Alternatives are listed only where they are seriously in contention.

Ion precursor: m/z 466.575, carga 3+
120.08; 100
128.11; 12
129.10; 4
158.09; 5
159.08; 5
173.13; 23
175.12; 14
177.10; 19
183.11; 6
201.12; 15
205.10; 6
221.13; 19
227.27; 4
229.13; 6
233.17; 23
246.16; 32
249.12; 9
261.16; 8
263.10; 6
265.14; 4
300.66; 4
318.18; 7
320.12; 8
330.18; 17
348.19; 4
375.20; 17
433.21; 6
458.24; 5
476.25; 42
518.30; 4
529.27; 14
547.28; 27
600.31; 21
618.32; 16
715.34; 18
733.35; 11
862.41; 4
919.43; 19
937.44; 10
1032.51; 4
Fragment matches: 175.12 -> y1 | 246.16 -> y2 | 375.20 -> y3 | 476.25 -> y4 | 547.28 -> y5 | 618.32 -> y6 | 733.35 -> y7 | 937.44 -> y9 | 201.12 -> b2 | 348.19 -> b3 | 518.30 -> b5 | 158.09 -> y1-NH3 | 229.13 -> y2-NH3 | 458.24 -> y4-H2O | 529.27 -> y5-H2O | 265.14 -> y5-H2O++ | 600.31 -> y6-H2O | 300.66 -> y6-H2O++ | 715.34 -> y7-H2O | 862.41 -> y8-H2O | 919.43 -> y9-H2O | 1032.51 -> y10-H2O | 183.11 -> b2-H2O | 330.18 -> b3-H2O | 173.13 -> a2 | 177.10 -> internal-GF-CO | 205.10 -> internal-GF | 221.13 -> internal-TF-CO | 233.17 -> internal-FL-CO | 249.12 -> internal-TF | 261.16 -> internal-FL | 263.10 -> internal-FD | 318.18 -> internal-FLG | 320.12 -> internal-GFD | 433.21 -> internal-LGFD | 120.08 -> immonium F
Call: VTFLGFDAATEAR [secure, 99%]
PTMs: none; Calculated monoisotopic mass: 1396.6987 Da; Matched intensity: 96%; Bonds covered: 11 of 12; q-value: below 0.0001; Measured neutral mass: 1396.703 Da

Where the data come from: The protein sample was treated with trypsin for digestion. Fragmented by HCD.